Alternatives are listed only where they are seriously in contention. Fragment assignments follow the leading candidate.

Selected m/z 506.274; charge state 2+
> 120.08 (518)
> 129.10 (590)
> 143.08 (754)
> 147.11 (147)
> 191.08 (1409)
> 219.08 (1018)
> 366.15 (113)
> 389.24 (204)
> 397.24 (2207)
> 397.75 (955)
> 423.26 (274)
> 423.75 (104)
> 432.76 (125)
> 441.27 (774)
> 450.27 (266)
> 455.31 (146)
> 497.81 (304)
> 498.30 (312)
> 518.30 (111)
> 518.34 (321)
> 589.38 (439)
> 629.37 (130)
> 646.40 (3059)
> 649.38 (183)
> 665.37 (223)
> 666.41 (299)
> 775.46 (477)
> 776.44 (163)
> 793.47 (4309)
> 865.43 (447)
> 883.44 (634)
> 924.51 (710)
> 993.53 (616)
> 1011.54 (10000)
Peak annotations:
147.11  y1+
518.34  y4+
589.38  y5+
646.40  y6+
793.47  y7+
397.24  y7++
924.51  y8+
219.08  b2+
366.15  b3+
865.43  b8+
129.10  y1-H2O+
629.37  y6-NH3+
775.46  y7-H2O+
776.44  y7-NH3+
191.08  a2+
1011.54  precursor+
120.08  immonium F
Top hit: SMFGASRKK 0.99
Molecular formula: C43H74N14O12S | Monoisotopic mass: 1010.5331 Da | Share of listed intensity explained: 81% | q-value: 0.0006 | Measured neutral mass: 1010.533 Da | Order not shown by the fragments: S6-K8

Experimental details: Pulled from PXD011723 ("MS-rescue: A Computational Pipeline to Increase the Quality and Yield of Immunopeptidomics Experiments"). Sample source (organism): Homo sapiens. Immunopeptidomics of the Jurkat T-cell leukemia line, in which HLA class I peptides were isolated after cell lysis with different detergents at concentrations above or below their critical micelle concentration. The data serve to test a computational pipeline that refines peptide-spectrum assignment using the HLA allele binding specificities of the cell line. Note that the peptides were measured with no protease digestion. Run on Orbitrap Fusion Lumos.